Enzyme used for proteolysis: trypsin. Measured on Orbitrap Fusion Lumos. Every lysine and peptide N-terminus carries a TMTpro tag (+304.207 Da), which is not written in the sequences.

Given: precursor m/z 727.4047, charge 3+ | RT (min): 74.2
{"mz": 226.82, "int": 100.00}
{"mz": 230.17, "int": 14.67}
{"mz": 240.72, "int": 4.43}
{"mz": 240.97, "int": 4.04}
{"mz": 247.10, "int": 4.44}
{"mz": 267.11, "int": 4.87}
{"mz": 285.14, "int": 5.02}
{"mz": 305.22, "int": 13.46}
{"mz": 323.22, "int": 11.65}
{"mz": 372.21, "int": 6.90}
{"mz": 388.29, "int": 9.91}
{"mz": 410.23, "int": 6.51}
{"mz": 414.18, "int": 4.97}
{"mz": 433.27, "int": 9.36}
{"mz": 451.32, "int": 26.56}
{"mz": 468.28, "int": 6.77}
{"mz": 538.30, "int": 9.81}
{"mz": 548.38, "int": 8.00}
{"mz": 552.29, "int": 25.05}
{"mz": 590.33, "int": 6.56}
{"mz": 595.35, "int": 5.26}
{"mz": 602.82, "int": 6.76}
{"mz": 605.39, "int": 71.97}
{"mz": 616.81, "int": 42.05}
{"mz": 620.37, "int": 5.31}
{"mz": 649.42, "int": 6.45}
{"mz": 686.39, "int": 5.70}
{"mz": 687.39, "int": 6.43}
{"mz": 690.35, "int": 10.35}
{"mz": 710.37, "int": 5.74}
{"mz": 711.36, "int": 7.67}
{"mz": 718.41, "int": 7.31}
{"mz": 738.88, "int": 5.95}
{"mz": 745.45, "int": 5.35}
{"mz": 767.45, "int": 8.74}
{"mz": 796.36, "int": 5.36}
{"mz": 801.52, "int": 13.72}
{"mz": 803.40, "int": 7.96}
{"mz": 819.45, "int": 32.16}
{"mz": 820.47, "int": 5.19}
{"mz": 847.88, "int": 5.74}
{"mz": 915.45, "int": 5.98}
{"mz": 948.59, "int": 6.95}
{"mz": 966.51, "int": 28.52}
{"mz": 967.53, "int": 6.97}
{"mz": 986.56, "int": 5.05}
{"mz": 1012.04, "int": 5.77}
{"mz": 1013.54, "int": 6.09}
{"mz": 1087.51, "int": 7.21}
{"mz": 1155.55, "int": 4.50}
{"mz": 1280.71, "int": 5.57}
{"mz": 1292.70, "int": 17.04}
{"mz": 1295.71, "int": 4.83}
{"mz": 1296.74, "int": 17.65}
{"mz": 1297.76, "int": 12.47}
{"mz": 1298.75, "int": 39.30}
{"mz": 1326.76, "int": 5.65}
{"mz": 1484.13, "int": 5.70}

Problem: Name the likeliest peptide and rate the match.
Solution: QSALDFHEFPVPGK
Probability: 0.99

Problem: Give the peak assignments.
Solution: cleaved tag = 305.22; int(FHE) = 414.18; b_1 = 433.27; y_1 = 451.32; b_7^2 = 552.29; y_3 = 605.39; b_8^2 = 616.81; b_4-NH3 = 687.39; b_9^2 = 690.35; b_10^2 = 738.88; y_5 = 801.52; b_5 = 819.45; y_6 = 948.59; b_6 = 966.51

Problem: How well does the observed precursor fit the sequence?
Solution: Calculated m/z: 727.4047; error: 0.0 ppm.